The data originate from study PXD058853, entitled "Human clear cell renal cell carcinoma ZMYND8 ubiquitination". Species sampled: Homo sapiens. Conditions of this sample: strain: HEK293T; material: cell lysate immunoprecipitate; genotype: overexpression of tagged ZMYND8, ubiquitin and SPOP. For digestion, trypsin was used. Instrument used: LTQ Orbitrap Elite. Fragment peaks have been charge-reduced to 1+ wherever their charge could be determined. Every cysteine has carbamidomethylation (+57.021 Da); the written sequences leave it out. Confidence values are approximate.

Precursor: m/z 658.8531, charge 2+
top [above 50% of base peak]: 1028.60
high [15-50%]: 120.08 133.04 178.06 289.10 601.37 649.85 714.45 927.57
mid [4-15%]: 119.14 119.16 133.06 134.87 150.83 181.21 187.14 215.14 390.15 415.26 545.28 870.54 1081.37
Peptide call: CQTGGVIAEILR (90%)
Modifications: only the fixed ones
Calculated monoisotopic mass: 1315.6918 Da
Mass error: -0.1 ppm
Share of listed intensity explained: 67%
Bond coverage: 5 of 11
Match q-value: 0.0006
Peptide ends: one end was not made by the enzyme
Order not fixed by the main ion series: C1-Q2, G5-V6, A8-R12
Annotated peaks: {"a1": 133.04, "b2": 289.10, "b3": 390.15, "y5": 601.37, "precursor-H2O^2+": 649.85, "y6": 714.45, "y8": 870.54, "y9": 927.57, "y10": 1028.60}